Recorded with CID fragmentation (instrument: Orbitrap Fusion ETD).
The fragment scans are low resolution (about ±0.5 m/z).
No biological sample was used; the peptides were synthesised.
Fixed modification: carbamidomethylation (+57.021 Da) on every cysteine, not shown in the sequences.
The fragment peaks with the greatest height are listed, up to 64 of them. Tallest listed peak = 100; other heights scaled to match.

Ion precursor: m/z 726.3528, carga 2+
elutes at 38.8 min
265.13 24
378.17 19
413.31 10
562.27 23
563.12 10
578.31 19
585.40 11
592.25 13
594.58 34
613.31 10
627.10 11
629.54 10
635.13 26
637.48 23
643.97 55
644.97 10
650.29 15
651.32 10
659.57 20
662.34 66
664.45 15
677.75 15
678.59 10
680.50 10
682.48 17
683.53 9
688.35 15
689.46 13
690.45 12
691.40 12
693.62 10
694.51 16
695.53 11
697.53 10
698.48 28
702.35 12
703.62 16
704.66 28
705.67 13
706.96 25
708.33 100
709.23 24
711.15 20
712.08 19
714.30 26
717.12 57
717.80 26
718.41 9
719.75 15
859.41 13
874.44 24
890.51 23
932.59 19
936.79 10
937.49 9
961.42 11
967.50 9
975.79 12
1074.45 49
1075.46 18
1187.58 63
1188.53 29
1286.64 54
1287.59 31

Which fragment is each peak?
265.13 -> y2 | 378.17 -> y3 | 562.27 -> b4 | 563.12 -> b4 iso1 | 578.31 -> y5 | 594.58 -> b10^2 | 643.97 -> b11^2 | 688.35 -> y6-18 | 717.12 -> parent-18^2 | 874.44 -> b7 | 890.51 -> y8 | 961.42 -> b8 | 1074.45 -> b9 | 1075.46 -> b9 iso1 | 1187.58 -> b10 | 1188.53 -> b10 iso1 | 1286.64 -> b11 | 1287.59 -> b11 iso1

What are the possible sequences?
YHFNPSQSILVM[Oxidation]
Est. probability: 99%
Lower-ranked matches: none in contention

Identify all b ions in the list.
b4, b7, b8, b9, b10 and b11.

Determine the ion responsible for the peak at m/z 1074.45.
Peak m/z 1074.45 -> b9: the first 9 residues (YHFNPSQSI), charge 1+.

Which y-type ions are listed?
y2, y3, y5 and y8.